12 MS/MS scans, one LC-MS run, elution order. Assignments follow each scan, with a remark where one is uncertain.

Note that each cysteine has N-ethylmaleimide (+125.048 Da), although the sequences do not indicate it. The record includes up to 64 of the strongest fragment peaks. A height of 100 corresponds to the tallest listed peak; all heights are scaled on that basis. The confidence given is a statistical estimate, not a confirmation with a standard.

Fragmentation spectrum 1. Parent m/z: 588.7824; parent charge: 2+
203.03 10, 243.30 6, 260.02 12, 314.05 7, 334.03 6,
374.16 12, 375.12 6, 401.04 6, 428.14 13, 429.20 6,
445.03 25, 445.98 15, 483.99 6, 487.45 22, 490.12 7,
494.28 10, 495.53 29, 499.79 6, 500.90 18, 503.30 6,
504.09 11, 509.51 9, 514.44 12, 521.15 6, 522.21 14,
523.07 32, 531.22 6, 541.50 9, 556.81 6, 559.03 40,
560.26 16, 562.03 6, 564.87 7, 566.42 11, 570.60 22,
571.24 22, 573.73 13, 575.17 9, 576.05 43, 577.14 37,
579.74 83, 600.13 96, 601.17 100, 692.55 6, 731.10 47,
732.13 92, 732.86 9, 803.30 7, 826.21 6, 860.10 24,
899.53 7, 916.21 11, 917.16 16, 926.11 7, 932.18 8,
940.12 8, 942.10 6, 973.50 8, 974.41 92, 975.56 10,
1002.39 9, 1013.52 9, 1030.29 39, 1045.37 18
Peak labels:
374.16 y3 +NIK
503.30 y4 +E
600.13 y5 +P
731.10 y6 +M
860.10 y7 +Q[Deamidated]
974.41 y9 +GG
1045.37 y10 +A
523.07 y10^2+
203.03 b2 +MA
803.30 b8
1030.29 b10 +NI
559.03 b6-18
260.02 y2 or b3
917.16 b9 or y8
579.74 parent-18^2+
975.56 y9 isotope
Leading candidate: MAGGQ[Deamidated]MPENIK - leaning; else MAGGQMPENIK as its M+1 isotope - doubtful

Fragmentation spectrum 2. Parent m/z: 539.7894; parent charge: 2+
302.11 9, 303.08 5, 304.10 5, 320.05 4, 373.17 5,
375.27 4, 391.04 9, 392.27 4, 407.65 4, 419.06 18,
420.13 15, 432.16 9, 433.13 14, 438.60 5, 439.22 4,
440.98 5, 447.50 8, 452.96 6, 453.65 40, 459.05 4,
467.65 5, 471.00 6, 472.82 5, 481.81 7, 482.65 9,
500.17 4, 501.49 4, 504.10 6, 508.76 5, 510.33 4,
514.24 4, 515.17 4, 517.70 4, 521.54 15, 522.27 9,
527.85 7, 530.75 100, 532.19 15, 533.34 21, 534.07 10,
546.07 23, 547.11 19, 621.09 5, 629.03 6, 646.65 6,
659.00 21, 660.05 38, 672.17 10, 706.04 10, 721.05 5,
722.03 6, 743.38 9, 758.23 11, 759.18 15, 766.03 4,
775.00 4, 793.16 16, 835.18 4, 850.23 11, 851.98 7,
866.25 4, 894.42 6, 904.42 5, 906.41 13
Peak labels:
432.16 y4
546.07 y5 +N
758.23 y7 +VI
453.65 y8^2+ +F
320.05 b3 +ATF
419.06 b4 +V
532.19 b5 +I
514.24 b5-18
391.04 a4
Leading candidate: ATFVINGAER as its M+1 isotope - leaning; else ATFVIN[Deamidated]GAER - doubtful

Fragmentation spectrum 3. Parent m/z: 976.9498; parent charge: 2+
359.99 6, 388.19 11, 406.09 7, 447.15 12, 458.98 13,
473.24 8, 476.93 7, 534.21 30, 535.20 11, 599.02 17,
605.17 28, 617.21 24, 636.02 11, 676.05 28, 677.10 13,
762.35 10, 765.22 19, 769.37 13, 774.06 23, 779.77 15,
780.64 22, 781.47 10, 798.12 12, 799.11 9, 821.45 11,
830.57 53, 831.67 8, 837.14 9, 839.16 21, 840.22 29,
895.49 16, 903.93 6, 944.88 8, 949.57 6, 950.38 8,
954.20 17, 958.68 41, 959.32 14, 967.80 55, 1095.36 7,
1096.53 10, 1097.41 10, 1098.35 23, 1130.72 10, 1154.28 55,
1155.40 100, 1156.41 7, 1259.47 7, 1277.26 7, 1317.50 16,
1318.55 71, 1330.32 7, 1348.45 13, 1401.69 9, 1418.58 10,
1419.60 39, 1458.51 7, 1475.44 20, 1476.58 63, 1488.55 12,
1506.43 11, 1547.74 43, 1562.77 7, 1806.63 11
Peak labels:
447.15 y5
605.17 y7 +AS
676.05 y8 +A
839.16 y9 +Y
1154.28 y12 +GEE
1317.50 y13 +Y
1475.44 y15 +GT
774.06 y16^2+ +A
830.57 y17^2+ +I
406.09 b3 +EYI
476.93 b4 +A
798.12 b7 +GTY
1562.77 b15
950.38 y10-18
1458.51 y15-17
388.19 b3-18
458.98 b4-18
617.21 b6-18
837.14 b8-18
1095.36 b10-18
1259.47 b11-17
1330.32 b12-17
534.21 y6 or b5
1418.58 y14 or b13
677.10 y8 isotope
Leading candidate: EYIAGTYGEEYAASGTAAK as its M+1 isotope - confident

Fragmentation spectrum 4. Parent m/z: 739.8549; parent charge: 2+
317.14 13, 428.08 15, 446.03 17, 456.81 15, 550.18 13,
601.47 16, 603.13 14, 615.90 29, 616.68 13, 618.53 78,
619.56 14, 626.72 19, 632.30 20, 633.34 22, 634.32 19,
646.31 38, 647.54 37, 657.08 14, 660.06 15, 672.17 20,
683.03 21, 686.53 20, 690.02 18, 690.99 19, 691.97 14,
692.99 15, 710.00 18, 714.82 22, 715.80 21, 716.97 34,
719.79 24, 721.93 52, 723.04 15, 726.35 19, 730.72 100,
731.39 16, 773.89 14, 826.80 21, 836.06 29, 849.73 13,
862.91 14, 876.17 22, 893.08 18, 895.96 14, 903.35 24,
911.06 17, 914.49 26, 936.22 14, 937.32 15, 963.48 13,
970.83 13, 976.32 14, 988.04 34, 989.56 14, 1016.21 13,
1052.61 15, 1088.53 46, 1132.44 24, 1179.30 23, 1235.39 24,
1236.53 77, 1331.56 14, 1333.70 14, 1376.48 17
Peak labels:
317.14 y3 +LGK
446.03 y4 +E
1235.39 y10
618.53 y10^2+
683.03 y11^2+ +E
1331.56 b11
730.72 parent-18^2+
Leading candidate: IENCNYAVELGK as its M+1 isotope - tentative; else LENCNYAVELGK as its M+1 isotope - tentative

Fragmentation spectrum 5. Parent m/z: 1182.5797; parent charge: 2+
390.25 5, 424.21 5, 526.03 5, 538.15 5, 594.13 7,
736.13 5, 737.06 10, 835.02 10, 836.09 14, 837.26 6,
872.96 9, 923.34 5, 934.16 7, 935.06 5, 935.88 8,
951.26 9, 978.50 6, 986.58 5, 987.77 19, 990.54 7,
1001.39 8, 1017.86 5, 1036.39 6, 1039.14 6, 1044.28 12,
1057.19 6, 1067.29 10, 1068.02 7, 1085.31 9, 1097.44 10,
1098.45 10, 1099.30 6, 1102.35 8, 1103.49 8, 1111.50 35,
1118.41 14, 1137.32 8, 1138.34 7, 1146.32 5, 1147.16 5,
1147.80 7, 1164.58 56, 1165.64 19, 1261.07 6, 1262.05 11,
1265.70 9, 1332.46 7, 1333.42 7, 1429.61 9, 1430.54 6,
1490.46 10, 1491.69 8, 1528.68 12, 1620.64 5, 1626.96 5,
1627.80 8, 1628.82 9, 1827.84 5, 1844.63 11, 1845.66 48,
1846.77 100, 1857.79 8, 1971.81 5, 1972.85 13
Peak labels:
737.06 y7
836.09 y8 +V
1098.45 y10 +YV
1332.46 y12 +AY
1490.46 y14 +SA
1845.66 y17 +PEE
923.34 y17^2+
987.77 y18^2+ +K
1044.28 y19^2+ +L
390.25 b3 +IYL
1102.35 b10
1265.70 b11 +Y
1626.96 b14 +YVV
1971.81 b17 +N[Deamidated]DD
1827.84 y17-18
1085.31 b10-17
837.26 y8 isotope
1099.30 y10 isotope
1333.42 y12 isotope
Leading candidate: IYLKPEESAAYYVVN[Deamidated]DDTSGK as its M+1 isotope - leaning; else IYLKPEESAAYYVVNDDTSGK as its M+2 isotope - doubtful

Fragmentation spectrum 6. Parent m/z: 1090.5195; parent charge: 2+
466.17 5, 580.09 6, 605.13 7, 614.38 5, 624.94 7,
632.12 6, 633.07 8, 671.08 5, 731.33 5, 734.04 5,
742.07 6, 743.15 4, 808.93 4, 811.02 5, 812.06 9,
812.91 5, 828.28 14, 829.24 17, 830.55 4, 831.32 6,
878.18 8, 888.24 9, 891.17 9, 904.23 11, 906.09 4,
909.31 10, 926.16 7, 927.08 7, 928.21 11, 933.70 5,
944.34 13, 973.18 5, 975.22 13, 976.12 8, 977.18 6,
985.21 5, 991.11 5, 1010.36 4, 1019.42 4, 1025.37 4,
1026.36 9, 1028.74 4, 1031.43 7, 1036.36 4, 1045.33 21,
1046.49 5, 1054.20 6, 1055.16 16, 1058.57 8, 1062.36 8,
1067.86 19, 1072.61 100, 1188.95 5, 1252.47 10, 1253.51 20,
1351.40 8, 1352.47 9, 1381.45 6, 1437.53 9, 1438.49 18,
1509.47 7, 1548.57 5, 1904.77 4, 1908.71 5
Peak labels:
632.12 y5
731.33 y6 +V
828.28 y7 +P
975.22 y8 +M[Oxidation]
1253.51 y10 +YN[Deamidated]
1381.45 y11 +Q
1438.49 y12 +G
1509.47 y13 +A
812.06 y14^2+ +L
933.70 y16^2+ +ED
1055.16 y18^2+ +EI
671.08 b6
1352.47 b12
1548.57 b14 +PV
1904.77 b17 +EQV
909.31 b9-18
1062.36 a10
976.12 y8 isotope
Leading candidate: AEIEDLAGQYN[Deamidated]M[Oxidation]PVEQVEK - fairly confident

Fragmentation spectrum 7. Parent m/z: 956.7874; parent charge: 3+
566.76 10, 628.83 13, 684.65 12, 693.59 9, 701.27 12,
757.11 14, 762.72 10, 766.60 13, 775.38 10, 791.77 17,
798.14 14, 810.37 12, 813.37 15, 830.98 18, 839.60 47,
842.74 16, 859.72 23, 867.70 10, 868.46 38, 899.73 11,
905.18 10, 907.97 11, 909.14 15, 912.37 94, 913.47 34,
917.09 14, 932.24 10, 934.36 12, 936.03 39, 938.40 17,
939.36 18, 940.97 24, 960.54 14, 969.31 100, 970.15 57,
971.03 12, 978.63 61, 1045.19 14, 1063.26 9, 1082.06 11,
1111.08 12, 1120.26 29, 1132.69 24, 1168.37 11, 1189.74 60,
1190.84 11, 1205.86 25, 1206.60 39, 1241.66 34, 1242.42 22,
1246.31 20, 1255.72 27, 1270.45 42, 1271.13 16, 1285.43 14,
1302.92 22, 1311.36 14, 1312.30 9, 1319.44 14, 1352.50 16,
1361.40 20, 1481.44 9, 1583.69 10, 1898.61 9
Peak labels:
701.27 y7
912.37 y9 +PN
1132.69 y11 +YG
566.76 y11^2+
1189.74 y12 +G
791.77 y15^2+ +TYE
917.09 y17^2+ +HI
1063.26 y19^2+ +YE
1120.26 y20^2+ +N
1205.86 y22^2+ +GD
1241.66 y23^2+ +A
1270.45 y24^2+ +G
1285.43 b13
693.59 b14^2+ +T
775.38 b15^2+ +Y
868.46 b17^2+ +EG
1898.61 b18 +Y
978.63 b19^2+ +G
1311.36 b26^2+
1361.40 b27^2+ +V
1111.08 y20-18^2+
830.98 b16-18^2+
940.97 b18-18^2+
839.60 b16^2+ or y16-18^2+
969.31 y10 or b19-18^2+
913.47 y9 isotope
1190.84 y12 isotope
Leading candidate: AAGEGAGDNYEHITYEGYGPNGTAIIVK as its M+1 isotope - confident

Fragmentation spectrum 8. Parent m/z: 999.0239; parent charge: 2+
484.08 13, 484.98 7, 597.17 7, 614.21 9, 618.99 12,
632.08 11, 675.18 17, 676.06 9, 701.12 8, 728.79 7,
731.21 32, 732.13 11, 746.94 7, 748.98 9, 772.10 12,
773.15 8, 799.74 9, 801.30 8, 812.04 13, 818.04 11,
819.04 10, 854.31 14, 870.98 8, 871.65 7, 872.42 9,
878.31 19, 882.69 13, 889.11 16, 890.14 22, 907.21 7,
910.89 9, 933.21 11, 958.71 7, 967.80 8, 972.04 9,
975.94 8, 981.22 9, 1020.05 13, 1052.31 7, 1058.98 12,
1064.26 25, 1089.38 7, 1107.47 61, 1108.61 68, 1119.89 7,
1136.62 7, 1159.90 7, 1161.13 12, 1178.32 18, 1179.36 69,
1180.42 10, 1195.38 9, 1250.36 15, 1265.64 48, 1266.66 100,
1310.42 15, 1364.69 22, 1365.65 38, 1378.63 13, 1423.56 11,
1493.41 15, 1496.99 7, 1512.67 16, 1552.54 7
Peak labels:
1107.47 y11
1178.32 y12 +A
1265.64 y13 +S
1364.69 y14 +V
632.08 b7
731.21 b8 +V
818.04 b9 +S
1089.38 y11-18
614.21 b7-18
732.13 b8 isotope
Leading candidate: IADAGGFVSAPVYASVSGTVK as its M+1 isotope - fairly confident

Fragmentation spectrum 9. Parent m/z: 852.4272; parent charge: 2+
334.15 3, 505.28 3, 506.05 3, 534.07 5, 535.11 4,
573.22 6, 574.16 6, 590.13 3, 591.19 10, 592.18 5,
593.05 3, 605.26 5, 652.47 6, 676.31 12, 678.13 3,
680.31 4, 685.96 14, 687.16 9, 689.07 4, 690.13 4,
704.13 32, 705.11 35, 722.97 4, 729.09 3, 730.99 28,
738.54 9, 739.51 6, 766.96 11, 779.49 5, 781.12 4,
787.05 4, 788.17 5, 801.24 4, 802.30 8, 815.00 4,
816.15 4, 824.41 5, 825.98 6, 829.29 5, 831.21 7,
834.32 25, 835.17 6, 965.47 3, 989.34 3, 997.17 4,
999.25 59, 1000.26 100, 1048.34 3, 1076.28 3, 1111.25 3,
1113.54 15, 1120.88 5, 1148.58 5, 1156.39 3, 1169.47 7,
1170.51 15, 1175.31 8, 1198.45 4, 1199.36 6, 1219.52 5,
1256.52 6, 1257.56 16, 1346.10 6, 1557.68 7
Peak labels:
505.28 y4
999.25 y8
1169.47 y10 +GL
1256.52 y11 +S
766.96 y13^2+ +YI
334.15 b3 +AVY
534.07 b5 +IS
591.19 b6 +G
704.13 b7 +L
801.24 b8 +P
1198.45 b11 +YSF
573.22 b6-18
1170.51 a11
676.31 a7 or y12-18^2+
592.18 b6 isotope
Leading candidate: AVYISGLPYSFENSR as its M+1 isotope - confident

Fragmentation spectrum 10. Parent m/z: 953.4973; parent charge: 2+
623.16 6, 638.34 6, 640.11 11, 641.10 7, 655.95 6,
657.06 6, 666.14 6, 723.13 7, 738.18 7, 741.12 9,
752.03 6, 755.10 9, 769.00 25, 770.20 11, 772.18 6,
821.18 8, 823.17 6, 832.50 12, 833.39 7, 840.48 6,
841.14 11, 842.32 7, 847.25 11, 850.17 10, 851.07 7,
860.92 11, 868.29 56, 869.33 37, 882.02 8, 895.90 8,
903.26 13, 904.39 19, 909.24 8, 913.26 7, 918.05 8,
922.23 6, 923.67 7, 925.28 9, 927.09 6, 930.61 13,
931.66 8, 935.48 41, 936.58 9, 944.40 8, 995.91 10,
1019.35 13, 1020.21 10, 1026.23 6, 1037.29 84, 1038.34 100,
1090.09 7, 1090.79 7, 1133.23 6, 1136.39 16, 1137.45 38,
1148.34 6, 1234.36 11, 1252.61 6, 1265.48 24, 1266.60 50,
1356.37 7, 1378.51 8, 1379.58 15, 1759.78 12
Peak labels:
841.14 y7
1037.29 y9 +PV
1136.39 y10 +V
1265.48 y11 +E
1378.51 y12 +I
847.25 y15^2+ +GEQ
903.26 y16^2+ +L
640.11 b6
769.00 b7 +E
868.29 b8 +V
823.17 y7-18
922.23 y8-18
1019.35 y9-18
623.16 b6-17
752.03 b7-17
850.17 b8-18
741.12 a7
770.20 b7 isotope
842.32 y7 isotope
869.33 b8 isotope
1020.21 y9-18 isotope
Leading candidate: VLGEQIEVPVYSELDSK as its M+1 isotope - fairly confident

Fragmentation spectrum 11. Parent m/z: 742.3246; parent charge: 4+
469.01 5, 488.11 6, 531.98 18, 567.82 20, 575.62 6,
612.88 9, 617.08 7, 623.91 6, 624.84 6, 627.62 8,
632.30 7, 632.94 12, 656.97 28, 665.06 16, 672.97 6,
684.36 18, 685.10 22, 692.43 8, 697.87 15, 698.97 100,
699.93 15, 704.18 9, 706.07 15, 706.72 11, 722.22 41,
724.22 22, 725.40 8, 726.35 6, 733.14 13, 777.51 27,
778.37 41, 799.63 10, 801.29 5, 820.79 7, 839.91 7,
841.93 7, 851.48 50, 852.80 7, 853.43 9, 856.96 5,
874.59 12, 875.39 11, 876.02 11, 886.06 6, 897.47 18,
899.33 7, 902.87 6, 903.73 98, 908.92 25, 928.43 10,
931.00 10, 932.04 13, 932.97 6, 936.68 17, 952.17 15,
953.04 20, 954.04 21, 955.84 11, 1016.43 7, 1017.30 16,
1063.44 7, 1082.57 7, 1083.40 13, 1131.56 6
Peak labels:
704.18 y6
685.10 y11^2+
851.48 y13^2+ +FW
908.92 y14^2+ +D
1017.30 y16^2+ +ES
1082.57 y17^2+ +M
722.22 y17^3+
903.73 y21^3+
936.68 y22^3+ +V
531.98 b9^2+
632.94 b11^2+ +SD
706.72 b12^2+ +F
799.63 b13^2+ +W
856.96 b14^2+ +D
Leading candidate: TGVPHFYMESDFWDDRDYSEEALR as its M+1 isotope - confident

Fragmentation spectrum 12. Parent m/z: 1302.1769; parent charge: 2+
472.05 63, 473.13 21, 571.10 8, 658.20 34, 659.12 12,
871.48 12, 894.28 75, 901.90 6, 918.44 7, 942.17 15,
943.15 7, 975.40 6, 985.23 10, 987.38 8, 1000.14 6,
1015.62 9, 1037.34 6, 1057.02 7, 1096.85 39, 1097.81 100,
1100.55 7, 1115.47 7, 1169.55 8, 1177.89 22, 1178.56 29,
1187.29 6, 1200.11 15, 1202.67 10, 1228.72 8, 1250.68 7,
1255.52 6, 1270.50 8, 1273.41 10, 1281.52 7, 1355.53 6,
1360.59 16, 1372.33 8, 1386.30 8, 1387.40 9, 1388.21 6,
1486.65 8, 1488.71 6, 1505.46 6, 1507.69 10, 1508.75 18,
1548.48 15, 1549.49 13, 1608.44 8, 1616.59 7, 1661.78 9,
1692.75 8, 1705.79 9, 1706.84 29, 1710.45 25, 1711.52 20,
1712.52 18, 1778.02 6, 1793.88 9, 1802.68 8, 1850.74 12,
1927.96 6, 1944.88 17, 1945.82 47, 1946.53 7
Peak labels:
472.05 y4
571.10 y5 +V
658.20 y6 +S
871.48 y8 +NV
942.17 y9 +A
1169.55 y11 +QV
1508.75 y14 +PIQ[Deamidated]
1706.84 y16 +PT
1793.88 y17 +S
1850.74 y18 +G
1661.78 b15
1945.82 b18 +ANV
1281.52 y12-17
1927.96 b18-18
473.13 y4 isotope
659.12 y6 isotope
943.15 y9 isotope
Leading candidate: IVVDYYGSPTPIQ[Deamidated]QVANVSVPEAR - tentative; else IVVDYYGSPTPIQQ[Deamidated]VANVSVPEAR - doubtful

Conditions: enzyme=trypsin. Fragmentation: CID; instrument: Orbitrap Fusion Lumos. Fragment tolerance: 0.5 m/z.